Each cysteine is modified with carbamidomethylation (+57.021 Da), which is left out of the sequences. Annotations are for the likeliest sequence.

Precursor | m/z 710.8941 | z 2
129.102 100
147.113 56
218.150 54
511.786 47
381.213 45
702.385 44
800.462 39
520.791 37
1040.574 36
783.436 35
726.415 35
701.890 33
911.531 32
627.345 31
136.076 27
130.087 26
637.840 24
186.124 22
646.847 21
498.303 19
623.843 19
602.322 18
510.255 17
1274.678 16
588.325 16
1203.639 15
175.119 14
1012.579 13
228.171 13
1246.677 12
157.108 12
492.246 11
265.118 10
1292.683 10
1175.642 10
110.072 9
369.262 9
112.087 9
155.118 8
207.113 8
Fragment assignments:
147.113 y1
218.150 y2
381.213 y3
510.255 y4
369.262 b3
498.303 b4
627.345 b5
726.415 b6
783.436 b7
911.531 b8
1040.574 b9
520.791 b9^2
1203.639 b10
602.322 b10^2
1274.678 b11
637.840 b11^2
129.102 y1-18
130.087 y1-17
492.246 y4-18
1246.677 y11-18
623.843 y11-18^2
511.786 b9-18^2
1012.579 a9
1175.642 a10
701.890 precursor-18^2
702.385 precursor-17^2
186.124 int. GK
112.087 imm R-17
136.076 imm Y
Putative IDs:
* RVIEEVGKEYAK [0.99]
Elemental formula: C63H105N17O20 | Calculated mass: 1419.7722 Da | Precursor error: +1.0 ppm | Backbone bonds with an ion: 9 of 11 | Species: Tepidanaerobacter acetatoxydans | Precursor neutral mass: 1419.774 Da | Order not shown by the fragments: R1-I3

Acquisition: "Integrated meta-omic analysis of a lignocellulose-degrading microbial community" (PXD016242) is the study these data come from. Sample conditions: organism: SEM1b microbial consortium (Ruminiclostridium thermocellum, Coprothermobacter proteolyticus, Methanothermobacter thermautotrophicus and others); material: cells from culture; medium: spruce cellulose medium; time: 38 h. Digestion enzyme: trypsin. These are HCD spectra acquired on Q Exactive.